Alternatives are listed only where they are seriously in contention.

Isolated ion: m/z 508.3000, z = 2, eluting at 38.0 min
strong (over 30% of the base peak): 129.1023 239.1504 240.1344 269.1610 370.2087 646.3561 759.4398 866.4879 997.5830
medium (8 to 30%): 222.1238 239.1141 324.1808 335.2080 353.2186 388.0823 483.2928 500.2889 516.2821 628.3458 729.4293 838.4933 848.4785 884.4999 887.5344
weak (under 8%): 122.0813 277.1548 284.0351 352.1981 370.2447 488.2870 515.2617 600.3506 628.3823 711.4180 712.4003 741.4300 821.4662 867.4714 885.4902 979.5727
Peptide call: QKLYLTHI
Est. probability: 0.99
PTMs: none; Mass error: -0.8 ppm; Explained intensity: 61%; Bonds covered: 7 of 7; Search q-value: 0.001; Protein match: Dihydrofolate reductase (folA, P0ABQ4); Residues: 108-115; Organism: Escherichia coli; Precursor neutral mass: 1014.585 Da; Specificity: one end was not made by the enzyme; Order taken from the database: none
Peak assignments: y2 (269.1610) | y3 (370.2087) | y4 (483.2928) | y5 (646.3561) | y6 (759.4398) | y7 (887.5344) | b3 (370.2447) | b7 (884.4999) | y3-H2O (352.1981) | y5-H2O (628.3458) | y6-H2O (741.4300) | b2-H2O (239.1504) | b2-NH3 (240.1344) | b3-NH3 (353.2186) | b4-NH3 (516.2821) | b5-H2O (628.3823) | b6-H2O (729.4293) | b7-H2O (866.4879) | b7-NH3 (867.4714) | internal-TH (239.1141) | internal-LY (277.1548) | internal-YLTH (515.2617)

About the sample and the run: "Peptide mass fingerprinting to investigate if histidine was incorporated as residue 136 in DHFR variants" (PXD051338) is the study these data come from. The sample was sourced from Escherichia coli. Sample conditions: material: SDS-PAGE gel band of in vitro translated DHFR (PURE system); extract: in-gel Asp-N digest. Cleaved with Asp-N. The instrument used was Orbitrap Exploris 480.